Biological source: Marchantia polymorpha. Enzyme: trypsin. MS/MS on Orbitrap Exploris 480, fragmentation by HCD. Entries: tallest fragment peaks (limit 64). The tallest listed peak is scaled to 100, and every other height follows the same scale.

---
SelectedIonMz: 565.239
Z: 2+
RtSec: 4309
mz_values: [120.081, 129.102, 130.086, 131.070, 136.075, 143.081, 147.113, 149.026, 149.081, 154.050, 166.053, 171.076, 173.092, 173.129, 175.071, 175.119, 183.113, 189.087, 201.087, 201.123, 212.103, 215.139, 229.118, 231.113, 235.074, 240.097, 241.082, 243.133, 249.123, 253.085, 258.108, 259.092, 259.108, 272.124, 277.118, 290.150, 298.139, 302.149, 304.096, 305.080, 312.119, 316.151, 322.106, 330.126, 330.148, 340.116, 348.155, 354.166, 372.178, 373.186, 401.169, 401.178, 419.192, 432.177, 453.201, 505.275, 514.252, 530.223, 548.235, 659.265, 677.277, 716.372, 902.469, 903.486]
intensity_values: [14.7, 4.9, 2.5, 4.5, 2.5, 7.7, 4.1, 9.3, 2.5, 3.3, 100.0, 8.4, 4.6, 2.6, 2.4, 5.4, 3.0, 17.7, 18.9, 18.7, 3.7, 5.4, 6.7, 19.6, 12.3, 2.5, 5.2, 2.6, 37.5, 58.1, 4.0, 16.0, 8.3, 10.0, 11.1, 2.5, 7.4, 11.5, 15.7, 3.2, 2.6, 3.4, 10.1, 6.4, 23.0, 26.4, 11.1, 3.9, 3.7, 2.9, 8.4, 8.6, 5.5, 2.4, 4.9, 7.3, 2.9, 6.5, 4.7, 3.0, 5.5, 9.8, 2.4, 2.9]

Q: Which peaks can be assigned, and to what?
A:
120.081,Imm-F
143.081,int(AA)
166.053,y1
173.092,int(AE-CO)
173.129,int(IS-CO)
175.071,int(SS)
183.113,int(IS-H2O)
189.087,y2-CH4SO
201.087,int(AE)
201.123,int(IS)
215.139,int(EI-CO)
235.074,y2-H2O
241.082,int(EE-H2O)
243.133,int(EI)
249.123,a2
253.085,y2
259.092,int(EE)
259.108,b2-H2O
272.124,int(AAE)
277.118,b2
290.150,int(FAA)
322.106,y3-H2O
330.148,b3-H2O
340.116,y3
348.155,b3
354.166,int(EEI-H2O)
372.178,int(EEI)
401.169,int(AAEE)
401.178,b4-H2O
419.192,b4
453.201,y4
530.223,b5-H2O
548.235,b5
659.265,b6-H2O
677.277,b6

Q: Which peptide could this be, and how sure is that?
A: EFAAEEISSM[Oxidation] (very high, 99%)

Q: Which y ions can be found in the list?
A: y1, y2, y3 and y4.

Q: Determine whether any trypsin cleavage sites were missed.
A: Zero.

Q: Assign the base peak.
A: That peak, m/z 166.053, is y1: the last residue (M), charge 1+.